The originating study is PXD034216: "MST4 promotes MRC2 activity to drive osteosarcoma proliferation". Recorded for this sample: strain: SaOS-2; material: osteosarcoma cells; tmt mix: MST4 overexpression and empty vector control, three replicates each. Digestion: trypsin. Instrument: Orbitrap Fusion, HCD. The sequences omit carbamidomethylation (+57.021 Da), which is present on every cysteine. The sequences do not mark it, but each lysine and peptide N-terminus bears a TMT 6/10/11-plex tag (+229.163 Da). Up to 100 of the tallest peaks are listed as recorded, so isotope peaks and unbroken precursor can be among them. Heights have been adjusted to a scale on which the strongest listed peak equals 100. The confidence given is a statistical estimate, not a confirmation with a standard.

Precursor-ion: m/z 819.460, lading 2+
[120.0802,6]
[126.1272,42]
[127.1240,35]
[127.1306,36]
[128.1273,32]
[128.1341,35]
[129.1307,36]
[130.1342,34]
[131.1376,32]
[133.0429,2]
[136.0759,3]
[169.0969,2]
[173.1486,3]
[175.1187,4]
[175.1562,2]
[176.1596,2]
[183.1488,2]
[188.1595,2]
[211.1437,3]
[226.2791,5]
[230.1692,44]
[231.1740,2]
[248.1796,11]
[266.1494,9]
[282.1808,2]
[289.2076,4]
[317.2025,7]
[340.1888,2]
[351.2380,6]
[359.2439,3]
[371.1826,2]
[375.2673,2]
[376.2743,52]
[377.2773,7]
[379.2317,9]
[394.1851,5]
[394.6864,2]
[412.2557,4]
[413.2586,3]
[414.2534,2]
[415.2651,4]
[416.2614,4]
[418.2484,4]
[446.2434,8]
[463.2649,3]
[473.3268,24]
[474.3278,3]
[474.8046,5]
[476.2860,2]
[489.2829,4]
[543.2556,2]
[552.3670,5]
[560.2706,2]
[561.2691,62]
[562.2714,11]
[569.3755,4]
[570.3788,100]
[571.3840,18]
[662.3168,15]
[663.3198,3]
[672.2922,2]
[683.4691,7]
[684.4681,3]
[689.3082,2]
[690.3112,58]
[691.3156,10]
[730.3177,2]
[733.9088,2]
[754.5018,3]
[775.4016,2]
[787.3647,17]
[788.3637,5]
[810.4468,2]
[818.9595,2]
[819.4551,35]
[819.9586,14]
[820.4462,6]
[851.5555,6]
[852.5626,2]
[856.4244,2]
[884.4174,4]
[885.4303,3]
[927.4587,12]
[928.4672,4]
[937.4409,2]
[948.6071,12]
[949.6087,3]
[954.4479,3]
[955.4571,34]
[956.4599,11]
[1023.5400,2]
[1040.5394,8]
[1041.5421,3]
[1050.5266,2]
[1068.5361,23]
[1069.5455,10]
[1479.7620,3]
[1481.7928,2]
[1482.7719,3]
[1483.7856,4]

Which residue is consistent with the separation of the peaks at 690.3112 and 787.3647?
For a gap of 97.0535, the match is proline (P), with residue mass 97.0528.

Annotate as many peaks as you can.
126.1272 reporter, 127.1240 reporter, 127.1306 reporter, 128.1273 reporter, 128.1341 reporter, 129.1307 reporter, 130.1342 reporter, 131.1376 reporter, 169.0969 internal-PA, 183.1488 internal-LP-CO, 211.1437 internal-LP, 230.1692 tag ion, 231.1740 tag ion M+1, 266.1494 internal-PPA, 282.1808 internal-PAL, 289.2076 a1, 317.2025 b1, 359.2439 y1-NH3, 376.2743 y1, 377.2773 y1 M+1, 379.2317 internal-PPAL, 418.2484 a2, 446.2434 b2, 473.3268 y2, 474.3278 y2 M+1, 474.8046 y7^2+, 476.2860 internal-PPALP, 543.2556 b3-H2O, 552.3670 y3-H2O, 561.2691 b3, 562.2714 b3 M+1, 570.3788 y3, 571.3840 y3 M+1, 662.3168 a4, 663.3198 a4 M+1, 683.4691 y4, 684.4681 y4 M+1, 690.3112 b4, 691.3156 b4 M+1, 754.5018 y5, 787.3647 b5, 788.3637 b5 M+1, 810.4468 precursor-H2O^2+, 819.4551 precursor^2+, 819.9586 precursor^2+ M+1, 851.5555 y6, 852.5626 y6 M+1, 856.4244 a6, 884.4174 b6, 927.4587 a7, 928.4672 a7 M+1, 937.4409 b7-H2O, 948.6071 y7, 949.6087 y7 M+1, 955.4571 b7, 956.4599 b7 M+1, 1040.5394 a8, 1041.5421 a8 M+1, 1050.5266 b8-H2O, 1068.5361 b8, 1069.5455 b8 M+1

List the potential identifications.
SEDEPPALPPK
Match confidence: 0.99